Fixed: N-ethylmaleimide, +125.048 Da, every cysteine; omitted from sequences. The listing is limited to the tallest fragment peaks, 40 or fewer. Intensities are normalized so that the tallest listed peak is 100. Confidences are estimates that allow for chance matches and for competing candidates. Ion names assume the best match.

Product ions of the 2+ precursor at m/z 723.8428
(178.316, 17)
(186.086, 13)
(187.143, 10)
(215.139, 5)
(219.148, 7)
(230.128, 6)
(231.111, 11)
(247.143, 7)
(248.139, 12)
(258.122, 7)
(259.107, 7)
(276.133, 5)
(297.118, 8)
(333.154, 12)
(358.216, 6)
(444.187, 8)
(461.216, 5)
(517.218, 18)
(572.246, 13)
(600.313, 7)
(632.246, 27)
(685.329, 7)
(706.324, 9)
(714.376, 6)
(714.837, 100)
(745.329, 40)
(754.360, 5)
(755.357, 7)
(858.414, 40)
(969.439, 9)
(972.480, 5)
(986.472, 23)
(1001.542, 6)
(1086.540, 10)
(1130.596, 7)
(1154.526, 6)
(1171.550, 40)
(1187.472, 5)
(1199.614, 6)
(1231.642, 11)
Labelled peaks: p-H2O 2+ (714.837), y5 (745.329), y6 (858.414), y9 (1171.550), y4 (632.246), y7 (986.472), y3 (517.218), internal GQ (186.086), b5-NH3 (572.246), a2 (248.139), b3 (333.154), y7-NH3 (969.439), b4-NH3 (444.187), b6-NH3 (685.329), b2-H2O (258.122), b2-NH3 (259.107), y9-NH3 (1154.526), b2 (276.133), b4 (461.216)
Proposed sequence: QFGQQLLDNCR
Estimated confidence: 0.99
Lower-ranked matches: -
Formula: C61H95N19O20S
Calculated monoisotopic mass: 1445.6721 Da
Mass error: -0.8 ppm
Explained intensity: 71%
Bonds covered: 7 of 10
Residues whose order the peaks leave open: Q1-F2, N9-R11

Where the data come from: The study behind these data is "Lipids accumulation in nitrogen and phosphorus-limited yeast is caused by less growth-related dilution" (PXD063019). Species listed for the study: Yarrowia lipolytica and Rhodotorula toruloides. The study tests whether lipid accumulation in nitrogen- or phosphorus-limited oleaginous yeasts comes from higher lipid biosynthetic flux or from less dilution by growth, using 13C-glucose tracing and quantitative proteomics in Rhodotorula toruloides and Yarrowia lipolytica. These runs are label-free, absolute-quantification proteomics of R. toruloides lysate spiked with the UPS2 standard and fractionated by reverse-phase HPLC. Recorded for this sample: strain: IFO0880; material: cells; method: label-free data-dependent acquisition, Orbitrap Fusion Lumos. Protein cleavage by trypsin. Precursor fragmentation: HCD.